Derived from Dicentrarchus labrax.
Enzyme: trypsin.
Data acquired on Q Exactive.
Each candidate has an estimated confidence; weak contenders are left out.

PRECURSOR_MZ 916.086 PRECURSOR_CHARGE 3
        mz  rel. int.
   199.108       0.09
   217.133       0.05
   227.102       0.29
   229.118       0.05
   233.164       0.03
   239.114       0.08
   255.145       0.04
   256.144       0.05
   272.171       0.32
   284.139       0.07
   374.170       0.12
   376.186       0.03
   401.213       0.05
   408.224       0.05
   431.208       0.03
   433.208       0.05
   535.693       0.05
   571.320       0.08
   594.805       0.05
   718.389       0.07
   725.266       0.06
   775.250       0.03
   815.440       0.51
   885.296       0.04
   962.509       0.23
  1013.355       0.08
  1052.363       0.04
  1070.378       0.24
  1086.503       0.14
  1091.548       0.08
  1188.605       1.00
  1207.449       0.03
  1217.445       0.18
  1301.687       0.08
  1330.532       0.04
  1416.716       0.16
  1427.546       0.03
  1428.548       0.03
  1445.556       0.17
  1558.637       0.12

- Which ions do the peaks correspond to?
  199.11 (int. TP) | 227.10 (int. PE) | 229.12 (int. ID) | 239.11 (b(2)) | 255.15 (y(2)-NH3) | 272.17 (y(2)) | 374.17 (int. PEF) | 376.19 (int. FID) | 401.21 (y(3)) | 408.22 (y(7)++) | 433.21 (int. GFID) | 535.69 (b(9)++) | 571.32 (y(5)) | 594.81 (y(10)++) | 718.39 (y(6)) | 725.27 (b(6)) | 775.25 (int. PDC[Carbamidomethyl]NC[Carbamidomethyl]Q) | 815.44 (y(7)) | 885.30 (b(7)) | 962.51 (y(8)) | 1013.36 (b(8)) | 1052.36 (b(9)-H2O) | 1070.38 (b(9)) | 1091.55 (y(9)) | 1188.61 (y(10)) | 1217.45 (b(10)) | 1301.69 (y(11)) | 1330.53 (b(11)) | 1416.72 (y(12)) | 1427.55 (b(12)-H2O) | 1428.55 (b(12)-H2O 13C) | 1445.56 (b(12)) | 1558.64 (b(13))

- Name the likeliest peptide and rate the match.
  HTPDC[Carbamidomethyl]NC[Carbamidomethyl]QGFIDLPEFPFGLEPR, 99%

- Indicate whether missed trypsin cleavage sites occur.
  Missed cleavages: none.

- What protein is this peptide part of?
  Hcy-binding domain-containing protein (A0A8C4IDY6), residues 245 to 267 (not unique: other genes encoding it, 2).

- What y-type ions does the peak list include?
  y2, y3, y5, y6, y7, y8, y9, y10, y11 and y12.